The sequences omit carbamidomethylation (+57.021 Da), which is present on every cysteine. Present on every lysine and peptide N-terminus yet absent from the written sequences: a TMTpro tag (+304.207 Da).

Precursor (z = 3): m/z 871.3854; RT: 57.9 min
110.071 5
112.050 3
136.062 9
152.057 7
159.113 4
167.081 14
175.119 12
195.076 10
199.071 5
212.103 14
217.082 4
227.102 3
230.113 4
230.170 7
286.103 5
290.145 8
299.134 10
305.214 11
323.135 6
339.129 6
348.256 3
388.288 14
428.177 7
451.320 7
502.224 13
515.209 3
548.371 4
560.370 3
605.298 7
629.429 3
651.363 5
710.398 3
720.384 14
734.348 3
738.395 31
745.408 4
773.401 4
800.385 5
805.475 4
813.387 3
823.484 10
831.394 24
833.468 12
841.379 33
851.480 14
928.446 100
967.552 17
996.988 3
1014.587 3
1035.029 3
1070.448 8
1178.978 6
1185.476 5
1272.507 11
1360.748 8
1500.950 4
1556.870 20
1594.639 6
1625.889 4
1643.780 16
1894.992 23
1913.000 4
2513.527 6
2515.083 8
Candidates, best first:
- GSTTSIPS(ph)PQSDGGDPNQPDDR: 0.90
PTMs: phosphorylation on S8; Molecular formula: C96[13C]7H164N29[15N]2O46P; Precursor mass error: -0.6 ppm; Explained intensity: 31%; Source protein: Nucleotidyltransferase MB21D2 (Mb21d2, D4ACS3)
Ion assignments: y7 (841.379), b5 (738.395), b5-H2O (720.384), b6 (851.480), y4 (502.224), y1 (175.119), b6-H2O (833.468), y12 (1272.507), whole tag (305.214), a6 (823.484), y2 (290.145), y10 (1070.448), int(PQSD) (428.177), y11 (1185.476), b4 (651.363), a5 (710.398)

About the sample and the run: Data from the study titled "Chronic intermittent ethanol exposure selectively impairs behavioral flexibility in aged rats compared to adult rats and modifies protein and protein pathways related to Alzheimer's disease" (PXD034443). The sample material stems from Rattus norvegicus. The sample: material: hippocampus; time: aged (70 weeks old at start); extract: phosphopeptide enrichment; tmt mix: ethanol gavage and water gavage rats; fraction: 11. Enzymatic digestion was performed using trypsin. MS used: Q Exactive HF.